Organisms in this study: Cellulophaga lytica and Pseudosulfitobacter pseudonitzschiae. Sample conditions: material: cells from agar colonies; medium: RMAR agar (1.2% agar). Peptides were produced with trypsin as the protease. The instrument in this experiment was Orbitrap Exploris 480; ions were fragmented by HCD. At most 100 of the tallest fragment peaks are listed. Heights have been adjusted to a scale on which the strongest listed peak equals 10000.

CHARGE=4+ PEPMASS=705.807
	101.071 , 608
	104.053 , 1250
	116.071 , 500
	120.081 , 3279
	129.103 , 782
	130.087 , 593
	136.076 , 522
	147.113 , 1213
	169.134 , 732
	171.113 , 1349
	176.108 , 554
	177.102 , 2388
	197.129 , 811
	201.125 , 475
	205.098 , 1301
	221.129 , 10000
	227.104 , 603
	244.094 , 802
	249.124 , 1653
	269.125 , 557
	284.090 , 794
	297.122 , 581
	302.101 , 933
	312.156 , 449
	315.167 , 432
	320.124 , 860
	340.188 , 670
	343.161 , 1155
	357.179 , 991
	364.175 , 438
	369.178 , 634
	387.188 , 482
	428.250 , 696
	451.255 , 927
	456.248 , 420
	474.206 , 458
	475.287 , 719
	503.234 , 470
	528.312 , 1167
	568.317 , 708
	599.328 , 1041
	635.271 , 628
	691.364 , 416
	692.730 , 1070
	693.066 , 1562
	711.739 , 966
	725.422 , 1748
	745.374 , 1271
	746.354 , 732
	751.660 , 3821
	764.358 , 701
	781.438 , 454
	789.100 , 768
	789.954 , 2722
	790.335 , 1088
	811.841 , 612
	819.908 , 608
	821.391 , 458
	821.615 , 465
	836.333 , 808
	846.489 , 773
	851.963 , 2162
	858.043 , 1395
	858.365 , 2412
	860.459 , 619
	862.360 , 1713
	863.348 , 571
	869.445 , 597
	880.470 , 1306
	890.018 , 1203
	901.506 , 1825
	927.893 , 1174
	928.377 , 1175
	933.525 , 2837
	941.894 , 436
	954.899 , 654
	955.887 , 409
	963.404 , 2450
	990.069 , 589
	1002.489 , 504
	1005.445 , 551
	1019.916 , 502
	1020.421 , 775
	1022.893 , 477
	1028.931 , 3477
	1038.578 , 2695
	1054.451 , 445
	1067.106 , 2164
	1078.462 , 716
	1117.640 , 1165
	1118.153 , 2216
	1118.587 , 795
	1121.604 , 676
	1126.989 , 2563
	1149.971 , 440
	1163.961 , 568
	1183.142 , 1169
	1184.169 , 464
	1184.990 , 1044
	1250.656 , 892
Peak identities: 147.113 is y1 +K; 528.312 is y5; 811.841 is y15++; 862.360 is y16++ +T; 927.893 is y17++ +M; 963.404 is y18++ +A; 1028.931 is y19++ +M; 1078.462 is y20++ +V; 1126.989 is y21++ +P; 249.124 is b2 +TF; 764.358 is b7; 129.103 is y1-H2O; 130.087 is y1-NH3; 954.899 is y18-NH3++; 1019.916 is y19-H2O++; 1020.421 is y19-NH3++; 746.354 is b7-H2O; 221.129 is a2; 312.156 is internal DPV; 320.124 is internal GFD; 104.053 is Imm-M; 120.081 is Imm-F; 136.076 is Imm-Y
Proposed peptide: TFGFDPVMAMTSYANFGSSNEPNAVK and a calcium ion in place of two protons (+37.947 Da), position not fixed by the fragments
Estimated probability: 40%
Could also be: none of these - 60%
Observed mass: 2819.199 Da